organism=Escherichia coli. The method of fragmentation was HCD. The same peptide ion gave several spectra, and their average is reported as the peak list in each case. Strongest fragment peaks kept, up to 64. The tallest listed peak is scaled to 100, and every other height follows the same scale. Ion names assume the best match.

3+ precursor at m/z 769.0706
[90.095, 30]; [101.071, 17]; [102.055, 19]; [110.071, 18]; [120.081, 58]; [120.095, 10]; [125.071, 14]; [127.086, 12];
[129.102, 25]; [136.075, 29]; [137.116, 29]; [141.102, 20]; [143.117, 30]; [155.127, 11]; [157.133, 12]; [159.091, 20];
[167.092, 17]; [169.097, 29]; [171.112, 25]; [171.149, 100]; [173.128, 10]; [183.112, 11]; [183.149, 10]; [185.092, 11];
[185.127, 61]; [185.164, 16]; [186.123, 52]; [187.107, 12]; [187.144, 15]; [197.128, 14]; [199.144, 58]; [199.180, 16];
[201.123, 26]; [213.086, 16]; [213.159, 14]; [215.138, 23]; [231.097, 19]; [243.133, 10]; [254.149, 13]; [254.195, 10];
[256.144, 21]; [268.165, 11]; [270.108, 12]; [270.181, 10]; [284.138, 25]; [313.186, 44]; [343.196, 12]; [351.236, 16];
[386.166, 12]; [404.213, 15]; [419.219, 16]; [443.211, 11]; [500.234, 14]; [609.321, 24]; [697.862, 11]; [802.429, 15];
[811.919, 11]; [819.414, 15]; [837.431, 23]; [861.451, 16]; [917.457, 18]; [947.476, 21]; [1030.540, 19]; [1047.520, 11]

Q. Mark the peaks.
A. 185.127 -> y1 +R[+10.0083], 351.236 -> y2 +R[+10.0083], 609.321 -> y4 +EE, 837.431 -> y6 +ID, 419.219 -> y6^2+, 697.862 -> y11^2+, 811.919 -> y13^2+ +VE, 861.451 -> y14^2+ +V, 947.476 -> y16^2+ +GD, 199.144 -> b2 +VV, 313.186 -> b3 +N, 819.414 -> y6-H2O, 171.149 -> a2, 386.166 -> NVGD internal, 443.211 -> DVVE internal, 102.055 -> Imm-E

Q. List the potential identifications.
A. VVNVGDVVEVMVLDIDEER[+10.0083]R[+10.0083]
ID confidence: 99%

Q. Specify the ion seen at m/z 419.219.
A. That peak, m/z 419.219, is y6^2+: the last 6 residues (IDEERR), charge 2+.

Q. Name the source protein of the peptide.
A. Small ribosomal subunit protein bS1 (rpsA, P0AG67), residues 321 to 340.